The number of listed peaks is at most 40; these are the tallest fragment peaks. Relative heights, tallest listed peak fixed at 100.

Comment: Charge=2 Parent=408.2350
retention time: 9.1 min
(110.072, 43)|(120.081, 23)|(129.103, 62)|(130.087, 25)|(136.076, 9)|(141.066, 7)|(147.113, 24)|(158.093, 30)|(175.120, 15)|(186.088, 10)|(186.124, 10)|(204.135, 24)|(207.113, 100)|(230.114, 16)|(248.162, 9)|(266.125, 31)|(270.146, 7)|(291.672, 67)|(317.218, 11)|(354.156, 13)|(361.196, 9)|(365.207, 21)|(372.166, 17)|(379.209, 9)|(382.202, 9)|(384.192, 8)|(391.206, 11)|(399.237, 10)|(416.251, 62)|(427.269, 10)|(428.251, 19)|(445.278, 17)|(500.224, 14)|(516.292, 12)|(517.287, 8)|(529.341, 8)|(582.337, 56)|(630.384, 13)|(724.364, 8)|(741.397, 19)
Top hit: NATIAPTK, probability 0.99
Calculated mass: 814.4549 Da; Error: +0.7 ppm; Explained intensity: 29%; Protein: Tetraspanin (tspan7, B0VEQ2); Position in protein: 188-195; Measured neutral mass: 814.455 Da
Matched peaks:
129.103: y1-H2O+
130.087: y1-NH3+
147.113: y1+
158.093: a2+
186.088: b2+
248.162: y2+
270.146: APT internal
416.251: y4+
529.341: y5+
630.384: y6+

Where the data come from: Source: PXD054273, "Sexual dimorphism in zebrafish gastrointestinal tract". Species of origin: Danio rerio. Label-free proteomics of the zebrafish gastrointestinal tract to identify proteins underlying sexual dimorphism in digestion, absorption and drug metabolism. Recorded for this sample: material: gastrointestinal tract. The proteins were cleaved with trypsin. MS2 spectra: HCD, acquired on Q Exactive HF.